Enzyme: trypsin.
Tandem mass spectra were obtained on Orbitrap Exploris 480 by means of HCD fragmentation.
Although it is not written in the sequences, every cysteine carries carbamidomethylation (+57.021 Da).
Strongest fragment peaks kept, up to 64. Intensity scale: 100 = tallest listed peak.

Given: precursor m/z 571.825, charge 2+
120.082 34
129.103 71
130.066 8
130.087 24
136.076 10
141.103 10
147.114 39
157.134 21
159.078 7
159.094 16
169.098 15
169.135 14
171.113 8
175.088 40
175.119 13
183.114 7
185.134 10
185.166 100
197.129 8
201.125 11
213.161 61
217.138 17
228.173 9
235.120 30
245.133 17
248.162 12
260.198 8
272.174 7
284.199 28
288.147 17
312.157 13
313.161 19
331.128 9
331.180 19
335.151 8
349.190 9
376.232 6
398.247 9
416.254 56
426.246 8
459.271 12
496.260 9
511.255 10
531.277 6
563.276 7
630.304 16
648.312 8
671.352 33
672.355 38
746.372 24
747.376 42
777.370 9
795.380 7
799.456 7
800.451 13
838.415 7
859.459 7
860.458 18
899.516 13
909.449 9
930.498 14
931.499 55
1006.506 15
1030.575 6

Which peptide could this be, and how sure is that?
LVAISQDPATK [99%]

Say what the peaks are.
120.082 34 n/a
129.103 71 y(1)-H2O
130.066 8 n/a
130.087 24 y(1)-NH3
136.076 10 n/a
141.103 10 n/a
147.114 39 y(1)
157.134 21 n/a
159.078 7 n/a
159.094 16 n/a
169.098 15 n/a
169.135 14 n/a
171.113 8 n/a
175.088 40 n/a
175.119 13 n/a
183.114 7 n/a
185.134 10 n/a
185.166 100 a(2)
197.129 8 n/a
201.125 11 n/a
213.161 61 b(2)
217.138 17 n/a
228.173 9 n/a
235.120 30 n/a
245.133 17 n/a
248.162 12 y(2)
260.198 8 n/a
272.174 7 n/a
284.199 28 b(3)
288.147 17 n/a
312.157 13 n/a
313.161 19 n/a
331.128 9 int(SQD)
331.180 19 n/a
335.151 8 n/a
349.190 9 n/a
376.232 6 n/a
398.247 9 n/a
416.254 56 y(4)
426.246 8 n/a
459.271 12 n/a
496.260 9 n/a
511.255 10 n/a
531.277 6 y(5)
563.276 7 n/a
630.304 16 n/a
648.312 8 n/a
671.352 33 n/a
672.355 38 n/a
746.372 24 y(7)
747.376 42 n/a
777.370 9 n/a
795.380 7 n/a
799.456 7 n/a
800.451 13 n/a
838.415 7 n/a
859.459 7 y(8)
860.458 18 n/a
899.516 13 n/a
909.449 9 n/a
930.498 14 y(9)
931.499 55 n/a
1006.506 15 n/a
1030.575 6 n/a

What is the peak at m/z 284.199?
Peak at m/z 284.199, assigned b(3): the first 3 residues (LVA), charge 1+.